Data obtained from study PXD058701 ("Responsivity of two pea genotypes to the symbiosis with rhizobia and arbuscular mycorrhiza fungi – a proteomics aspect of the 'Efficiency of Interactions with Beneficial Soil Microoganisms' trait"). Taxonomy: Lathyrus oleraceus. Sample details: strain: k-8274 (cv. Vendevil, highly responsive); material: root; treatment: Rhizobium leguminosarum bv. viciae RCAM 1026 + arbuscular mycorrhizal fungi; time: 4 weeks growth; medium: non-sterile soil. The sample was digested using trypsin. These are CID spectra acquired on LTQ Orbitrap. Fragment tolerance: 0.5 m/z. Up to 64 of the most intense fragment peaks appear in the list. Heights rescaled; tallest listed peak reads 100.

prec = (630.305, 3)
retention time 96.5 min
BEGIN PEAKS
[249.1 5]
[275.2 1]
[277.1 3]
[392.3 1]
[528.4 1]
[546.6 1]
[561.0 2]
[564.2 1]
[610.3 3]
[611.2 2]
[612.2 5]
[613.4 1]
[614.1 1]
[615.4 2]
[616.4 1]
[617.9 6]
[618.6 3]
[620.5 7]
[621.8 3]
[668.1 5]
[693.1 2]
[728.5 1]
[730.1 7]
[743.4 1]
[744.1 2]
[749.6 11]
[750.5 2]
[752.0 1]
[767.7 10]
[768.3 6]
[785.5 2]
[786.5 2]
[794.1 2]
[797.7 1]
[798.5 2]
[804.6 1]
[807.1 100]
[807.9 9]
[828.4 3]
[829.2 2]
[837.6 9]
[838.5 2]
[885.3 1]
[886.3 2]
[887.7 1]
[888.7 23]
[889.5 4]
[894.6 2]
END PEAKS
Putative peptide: IYDYDVYNDLGAPDKK
ID confidence: firm
PTMs: none | Chemical formula: C86H125N19O29 | Monoisotopic mass: 1887.8891 Da | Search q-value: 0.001 | Order not fixed by the main ion series: V6-L10, G11-K16
Fragment assignments:
BEGIN PEAKS
[249.1 5] a2
[275.2 1] ?
[277.1 3] b2
[392.3 1] ?
[528.4 1] ?
[546.6 1] ?
[561.0 2] ?
[564.2 1] ?
[610.3 3] y11++
[611.2 2] ?
[612.2 5] ?
[613.4 1] ?
[614.1 1] ?
[615.4 2] y6
[616.4 1] ?
[617.9 6] ?
[618.6 3] ?
[620.5 7] ?
[621.8 3] ?
[668.1 5] y12++
[693.1 2] ?
[728.5 1] ?
[730.1 7] ?
[743.4 1] ?
[744.1 2] ?
[749.6 11] y13++
[750.5 2] ?
[752.0 1] ?
[767.7 10] ?
[768.3 6] ?
[785.5 2] ?
[786.5 2] ?
[794.1 2] ?
[797.7 1] ?
[798.5 2] ?
[804.6 1] ?
[807.1 100] y14++
[807.9 9] ?
[828.4 3] ?
[829.2 2] ?
[837.6 9] ?
[838.5 2] ?
[885.3 1] ?
[886.3 2] ?
[887.7 1] ?
[888.7 23] y15++
[889.5 4] ?
[894.6 2] ?
END PEAKS